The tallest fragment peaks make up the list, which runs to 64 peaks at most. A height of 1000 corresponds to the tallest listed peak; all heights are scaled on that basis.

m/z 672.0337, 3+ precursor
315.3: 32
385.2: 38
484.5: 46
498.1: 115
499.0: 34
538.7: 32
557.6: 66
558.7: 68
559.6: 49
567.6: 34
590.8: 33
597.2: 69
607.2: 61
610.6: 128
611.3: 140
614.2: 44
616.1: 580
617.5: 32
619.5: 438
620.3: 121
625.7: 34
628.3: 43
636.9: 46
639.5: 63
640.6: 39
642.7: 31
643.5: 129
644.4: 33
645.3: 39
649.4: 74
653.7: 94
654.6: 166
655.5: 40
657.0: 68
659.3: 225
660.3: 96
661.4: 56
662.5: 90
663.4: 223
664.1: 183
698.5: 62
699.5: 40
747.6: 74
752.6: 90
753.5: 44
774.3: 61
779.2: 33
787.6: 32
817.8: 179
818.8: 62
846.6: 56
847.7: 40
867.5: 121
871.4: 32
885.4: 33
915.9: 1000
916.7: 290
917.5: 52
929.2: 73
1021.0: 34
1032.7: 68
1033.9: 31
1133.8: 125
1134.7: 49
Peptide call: SPPVSTEPPKPPEPLTGGVK (confidence 0.90)
Molecular formula: C91H148N22O29 | Calculated mass: 2013.0783 Da | Precursor error: +0.5 ppm | Cleavages seen: 6 of 19 | Taxon: Selaginella moellendorffii | Neutral mass: 2013.079 Da | Residues the ladder does not order: S1-P2, S5-E7, P9-K10, P11-K20
Annotated peaks:
315.3: 32 ?
385.2: 38 ?
484.5: 46 ?
498.1: 115 y10²⁺
499.0: 34 ?
538.7: 32 ?
557.6: 66 ?
558.7: 68 ?
559.6: 49 ?
567.6: 34 ?
590.8: 33 ?
597.2: 69 ?
607.2: 61 ?
610.6: 128 y12²⁺
611.3: 140 ?
614.2: 44 ?
616.1: 580 ?
617.5: 32 ?
619.5: 438 ?
620.3: 121 ?
625.7: 34 ?
628.3: 43 ?
636.9: 46 ?
639.5: 63 ?
640.6: 39 ?
642.7: 31 ?
643.5: 129 ?
644.4: 33 ?
645.3: 39 ?
649.4: 74 ?
653.7: 94 ?
654.6: 166 ?
655.5: 40 ?
657.0: 68 ?
659.3: 225 y13²⁺
660.3: 96 ?
661.4: 56 ?
662.5: 90 ?
663.4: 223 b13-H2O²⁺
664.1: 183 ?
698.5: 62 b7
699.5: 40 ?
747.6: 74 ?
752.6: 90 ?
753.5: 44 ?
774.3: 61 ?
779.2: 33 ?
787.6: 32 ?
817.8: 179 y16²⁺
818.8: 62 ?
846.6: 56 ?
847.7: 40 ?
867.5: 121 y17²⁺
871.4: 32 ?
885.4: 33 ?
915.9: 1000 y18²⁺
916.7: 290 ?
917.5: 52 ?
929.2: 73 ?
1021.0: 34 ?
1032.7: 68 ?
1033.9: 31 ?
1133.8: 125 ?
1134.7: 49 ?

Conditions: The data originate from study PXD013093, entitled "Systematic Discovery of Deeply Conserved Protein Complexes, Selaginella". The analysed material came from Selaginella moellendorffii. The sample: run type: fraction series; material: green tissue; extract: native protein extract, size exclusion chromatography; fraction: SEC fraction 03. Enzyme used for proteolysis: trypsin. What were the spectra measured on? Orbitrap Fusion Lumos. MS2 resolution: low (0.5 m/z tolerance).